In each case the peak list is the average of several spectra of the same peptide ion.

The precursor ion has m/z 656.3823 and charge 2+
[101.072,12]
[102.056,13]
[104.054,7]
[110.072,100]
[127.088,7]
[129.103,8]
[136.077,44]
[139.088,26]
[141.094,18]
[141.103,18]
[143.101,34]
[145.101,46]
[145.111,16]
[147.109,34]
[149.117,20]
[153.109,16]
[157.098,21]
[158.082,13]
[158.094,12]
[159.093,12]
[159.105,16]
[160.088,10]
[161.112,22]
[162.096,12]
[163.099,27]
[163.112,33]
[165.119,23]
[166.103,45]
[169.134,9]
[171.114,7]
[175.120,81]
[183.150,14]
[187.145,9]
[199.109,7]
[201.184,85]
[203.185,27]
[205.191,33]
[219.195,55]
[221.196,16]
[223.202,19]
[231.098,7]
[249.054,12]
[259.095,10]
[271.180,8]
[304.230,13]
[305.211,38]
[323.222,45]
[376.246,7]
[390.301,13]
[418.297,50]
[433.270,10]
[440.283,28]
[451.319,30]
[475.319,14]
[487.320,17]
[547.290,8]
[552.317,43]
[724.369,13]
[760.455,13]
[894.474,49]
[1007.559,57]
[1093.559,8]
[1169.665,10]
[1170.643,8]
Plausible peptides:
- [+304.2054]-IGIGDYTIR, 99%
Modified residues: an iTRAQ 8-plex tag on the N-terminus
Chemical formula: C52[13C]7H98N15[15N]O17
Matched intensity: 25%
Cleavages seen: 5 of 8
Peak identities:
[101.072,12] = ?
[102.056,13] = ?
[104.054,7] = ?
[110.072,100] = ?
[127.088,7] = ?
[129.103,8] = ?
[136.077,44] = imm. Y
[139.088,26] = ?
[141.094,18] = ?
[141.103,18] = ?
[143.101,34] = ?
[145.101,46] = ?
[145.111,16] = ?
[147.109,34] = ?
[149.117,20] = ?
[153.109,16] = ?
[157.098,21] = ?
[158.082,13] = ?
[158.094,12] = y1-17
[159.093,12] = ?
[159.105,16] = ?
[160.088,10] = ?
[161.112,22] = ?
[162.096,12] = ?
[163.099,27] = ?
[163.112,33] = ?
[165.119,23] = ?
[166.103,45] = ?
[169.134,9] = ?
[171.114,7] = ?
[175.120,81] = y1
[183.150,14] = ?
[187.145,9] = ?
[199.109,7] = ?
[201.184,85] = ?
[203.185,27] = ?
[205.191,33] = ?
[219.195,55] = ?
[221.196,16] = ?
[223.202,19] = ?
[231.098,7] = ?
[249.054,12] = ?
[259.095,10] = ?
[271.180,8] = y2-17
[304.230,13] = ?
[305.211,38] = intact tag
[323.222,45] = ?
[376.246,7] = ?
[390.301,13] = a1
[418.297,50] = b1
[433.270,10] = ?
[440.283,28] = ?
[451.319,30] = ?
[475.319,14] = b2
[487.320,17] = ?
[547.290,8] = ?
[552.317,43] = y4
[724.369,13] = y6
[760.455,13] = b5
[894.474,49] = y8
[1007.559,57] = ?
[1093.559,8] = ?
[1169.665,10] = ?
[1170.643,8] = ?

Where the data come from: This one is from Escherichia coli. Fragmented using HCD.